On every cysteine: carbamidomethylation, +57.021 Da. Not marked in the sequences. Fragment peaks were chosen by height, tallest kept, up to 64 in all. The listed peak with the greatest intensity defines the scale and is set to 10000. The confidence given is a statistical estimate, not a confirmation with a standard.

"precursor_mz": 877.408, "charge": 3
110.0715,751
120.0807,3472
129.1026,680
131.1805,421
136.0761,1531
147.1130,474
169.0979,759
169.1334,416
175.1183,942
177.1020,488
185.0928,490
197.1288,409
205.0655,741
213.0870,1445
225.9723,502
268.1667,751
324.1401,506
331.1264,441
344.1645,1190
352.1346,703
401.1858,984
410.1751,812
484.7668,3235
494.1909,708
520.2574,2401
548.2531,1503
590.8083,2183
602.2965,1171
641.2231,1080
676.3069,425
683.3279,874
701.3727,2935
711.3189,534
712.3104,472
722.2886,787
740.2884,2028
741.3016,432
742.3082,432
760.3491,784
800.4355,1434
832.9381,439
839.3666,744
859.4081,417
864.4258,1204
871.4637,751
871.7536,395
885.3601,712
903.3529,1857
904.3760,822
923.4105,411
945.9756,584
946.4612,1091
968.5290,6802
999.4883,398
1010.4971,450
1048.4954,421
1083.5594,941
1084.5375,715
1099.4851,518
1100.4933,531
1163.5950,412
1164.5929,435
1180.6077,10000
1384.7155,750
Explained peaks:
ion	m/z
immonium F	120.08
immonium Y	136.08
internal PA	169.10
internal PV-CO	169.13
y1	175.12
internal PD-CO	185.09
internal PV	197.13
internal M[Oxidation]G	205.07
internal PD	213.09
internal PAV	268.17
b3	331.13
internal PVM[Oxidation]	344.16
internal M[Oxidation]GF	352.13
internal PVM[Oxidation]G	401.19
internal YM[Oxidation]V	410.18
y9^2	484.77
b4	494.19
internal PVM[Oxidation]GF	548.25
y11^2	590.81
y5	602.30
b5	641.22
y6	701.37
b6-H2O	722.29
b6	740.29
y7	800.44
y16^2	864.43
y8	871.46
b7-H2O	885.36
b7	903.35
y17^2	945.98
y9	968.53
y10	1083.56
b9	1099.49
b9 isotope	1100.49
y11-NH3	1163.60
y11-NH3 isotope	1164.59
y11	1180.61
y13	1384.72
Top candidate: DSQYM[Oxidation]VYPVM[Oxidation]GFPDPAVVNNAQR
Assignment confidence: 0.99
Lower-ranked matches: -
Formula: C115H172N30O37S2 | Calculated monoisotopic mass: 2629.1941 Da

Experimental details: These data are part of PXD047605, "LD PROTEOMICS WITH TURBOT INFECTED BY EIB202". Species sampled: Scophthalmus maximus. Conditions of this sample: material: liver lipid droplets; time: 48 hours post-injection; treatment: PBS injection (control). Proteins were digested with trypsin. How were the spectra acquired? On Q Exactive HF, using HCD.